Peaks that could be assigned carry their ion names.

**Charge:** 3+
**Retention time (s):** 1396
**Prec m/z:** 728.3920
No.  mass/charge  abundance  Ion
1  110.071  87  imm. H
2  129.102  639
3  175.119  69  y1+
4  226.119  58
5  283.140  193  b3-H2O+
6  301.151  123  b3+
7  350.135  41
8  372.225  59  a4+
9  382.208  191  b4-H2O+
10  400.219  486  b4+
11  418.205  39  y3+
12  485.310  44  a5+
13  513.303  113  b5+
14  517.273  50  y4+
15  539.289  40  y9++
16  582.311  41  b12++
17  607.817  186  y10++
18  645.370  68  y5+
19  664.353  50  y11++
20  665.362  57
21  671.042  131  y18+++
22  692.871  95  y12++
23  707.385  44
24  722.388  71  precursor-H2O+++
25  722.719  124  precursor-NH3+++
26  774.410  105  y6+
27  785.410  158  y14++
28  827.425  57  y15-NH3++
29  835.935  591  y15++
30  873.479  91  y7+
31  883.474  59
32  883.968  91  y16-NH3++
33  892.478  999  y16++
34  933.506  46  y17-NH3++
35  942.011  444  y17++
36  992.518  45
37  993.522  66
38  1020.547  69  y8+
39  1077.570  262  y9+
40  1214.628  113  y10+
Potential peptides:
* GDKVITNAGLHGFVEKVNER: 99%
PTMs: none
Precursor error: +2.2 ppm
Share of listed intensity explained: 84%
Bonds covered: 16 of 19
From protein: Sec translocon accessory complex subunit YajC (Amuc_0275, B2UMR1)
Position in protein: 67-86
Organism: Akkermansia muciniphila
Observed mass: 2182.154 Da

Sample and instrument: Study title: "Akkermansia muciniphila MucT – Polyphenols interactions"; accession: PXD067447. The sample originates from Akkermansia muciniphila ATCC BAA-835. Recorded for this sample: strain: MucT (ATCC BAA-835); material: cells; medium: basal medium; treatment: vehicle control; time: 12 h. Proteolysis: trypsin. Which instrument and fragmentation? Orbitrap Exploris 480 and HCD.